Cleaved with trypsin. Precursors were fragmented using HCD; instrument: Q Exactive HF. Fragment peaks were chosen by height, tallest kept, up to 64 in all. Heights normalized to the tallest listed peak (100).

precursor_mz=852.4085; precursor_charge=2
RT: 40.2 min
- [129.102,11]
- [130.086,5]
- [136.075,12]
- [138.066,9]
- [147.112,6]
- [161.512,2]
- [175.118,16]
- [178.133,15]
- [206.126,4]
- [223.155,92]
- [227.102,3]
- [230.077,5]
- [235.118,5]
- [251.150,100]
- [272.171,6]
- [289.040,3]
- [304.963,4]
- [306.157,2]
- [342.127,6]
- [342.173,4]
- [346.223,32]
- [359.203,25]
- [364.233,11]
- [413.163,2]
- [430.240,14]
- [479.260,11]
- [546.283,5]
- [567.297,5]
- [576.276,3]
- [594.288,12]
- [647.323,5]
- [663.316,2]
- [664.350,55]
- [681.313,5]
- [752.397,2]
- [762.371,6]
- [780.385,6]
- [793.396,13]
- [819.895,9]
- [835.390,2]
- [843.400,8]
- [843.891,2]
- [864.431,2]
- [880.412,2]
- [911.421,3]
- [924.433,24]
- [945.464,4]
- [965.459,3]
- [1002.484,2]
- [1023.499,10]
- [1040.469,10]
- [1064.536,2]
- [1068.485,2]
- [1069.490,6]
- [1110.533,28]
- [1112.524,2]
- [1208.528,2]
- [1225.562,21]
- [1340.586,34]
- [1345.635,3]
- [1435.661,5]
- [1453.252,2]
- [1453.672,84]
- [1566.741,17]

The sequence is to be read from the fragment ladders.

The precursor m/z of 852.4085 at charge 2+ translates to a neutral mass of 1702.802 Da.

y fragments, read from the C-terminus, starting with one water and one proton (19.018):
y1 175.118: +156.100 = R
y3 359.203: +184.085 = a gap, perhaps P + S
y4 430.240: +71.037 = A
y5 567.297: +137.057 = H
y6 664.350: +97.053 = P
y7 793.396: +129.046 = E
y8 924.433: +131.037 = M
y9 1023.499: +99.066 = V
y10 1110.533: +87.034 = S
y11 1225.562: +115.029 = D
y12 1340.586: +115.024 = D
y13 1453.672: +113.086 = L/I
y14 1566.741: +113.069 = L/I
Spacing between the final y ion and MH+: 137.07 = H

Starting from a proton (1.007), the b series reads from the N-terminus:
b2 251.150: +250.143 = a gap, perhaps H + L/I
b3 364.233: +113.083 = L/I
b4 479.260: +115.027 = D
b5 594.288: +115.028 = D
b6 681.313: +87.025 = S
b7 780.385: +99.072 = V
b8 911.421: +131.036 = M
b9 1040.469: +129.048 = E

Together the steps give HLLDDSVMEPHA{184.085}R, with each open stretch written as its mass. L stands for leucine or isoleucine, which have the same mass.

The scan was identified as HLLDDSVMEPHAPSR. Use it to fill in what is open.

184.085 = PS (calculated 184.085)
Calculated mass 1702.810 Da; observed 1702.802 Da.

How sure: 0.99
Matched peaks: 175.118 y1; 359.203 y3; 430.240 y4; 567.297 y5; 664.350 y6; 793.396 y7; 924.433 y8; 1023.499 y9; 1110.533 y10; 1225.562 y11; 1340.586 y12; 1453.672 y13; 1566.741 y14; 251.150 b2; 364.233 b3; 479.260 b4; 594.288 b5; 681.313 b6; 780.385 b7; 911.421 b8; 1040.469 b9; 342.173 y3-NH3; 647.323 y6-NH3; 1208.528 y11-NH3; 1435.661 y13-H2O; 346.223 b3-H2O; 576.276 b5-H2O; 762.371 b7-H2O; 223.155 a2; 752.397 a7; 843.400 prec-H2O(2+); 843.891 prec-NH3(2+); 227.102 int(EP); 235.118 int(PH); 306.157 int(PHA)